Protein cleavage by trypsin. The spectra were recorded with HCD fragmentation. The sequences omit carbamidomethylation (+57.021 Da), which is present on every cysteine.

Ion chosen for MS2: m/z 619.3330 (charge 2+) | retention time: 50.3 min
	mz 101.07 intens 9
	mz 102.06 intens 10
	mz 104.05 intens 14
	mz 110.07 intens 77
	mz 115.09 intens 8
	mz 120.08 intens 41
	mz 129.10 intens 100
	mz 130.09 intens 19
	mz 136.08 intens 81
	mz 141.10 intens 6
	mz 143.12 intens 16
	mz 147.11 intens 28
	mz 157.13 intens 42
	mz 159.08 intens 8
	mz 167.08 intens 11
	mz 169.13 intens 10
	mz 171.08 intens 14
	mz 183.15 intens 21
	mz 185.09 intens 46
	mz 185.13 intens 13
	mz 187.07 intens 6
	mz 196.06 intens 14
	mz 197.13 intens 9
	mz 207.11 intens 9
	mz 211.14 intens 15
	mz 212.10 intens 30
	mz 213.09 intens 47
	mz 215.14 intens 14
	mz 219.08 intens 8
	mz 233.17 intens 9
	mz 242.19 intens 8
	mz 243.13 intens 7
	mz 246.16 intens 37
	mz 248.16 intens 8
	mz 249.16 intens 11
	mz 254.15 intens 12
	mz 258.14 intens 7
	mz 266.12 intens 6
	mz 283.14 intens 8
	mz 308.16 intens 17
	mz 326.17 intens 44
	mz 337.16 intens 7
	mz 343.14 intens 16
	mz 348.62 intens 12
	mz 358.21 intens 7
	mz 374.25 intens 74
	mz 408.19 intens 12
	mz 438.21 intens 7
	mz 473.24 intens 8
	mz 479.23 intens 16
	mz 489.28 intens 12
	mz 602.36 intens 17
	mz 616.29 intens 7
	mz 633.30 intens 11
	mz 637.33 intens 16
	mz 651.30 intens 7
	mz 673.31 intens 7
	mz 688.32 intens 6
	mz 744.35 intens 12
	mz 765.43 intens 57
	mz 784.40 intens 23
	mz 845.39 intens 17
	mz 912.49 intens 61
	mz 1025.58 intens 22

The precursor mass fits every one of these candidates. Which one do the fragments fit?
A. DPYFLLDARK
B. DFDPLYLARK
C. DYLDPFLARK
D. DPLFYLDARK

D, peptide DPLFYLDARK.

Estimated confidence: 0.99
Ions assigned: 120.08 (immonium F) | 129.10 (y1-H2O) | 130.09 (y1-NH3) | 136.08 (immonium Y) | 147.11 (y1) | 159.08 (internal-DA-CO) | 183.15 (internal-PL-CO) | 185.09 (a2) | 187.07 (internal-DA) | 211.14 (internal-PL) | 213.09 (b2) | 308.16 (b3-H2O) | 326.17 (b3) | 358.21 (internal-PLF) | 374.25 (y3) | 473.24 (b4) | 489.28 (y4) | 602.36 (y5) | 765.43 (y6) | 912.49 (y7) | 1025.58 (y8)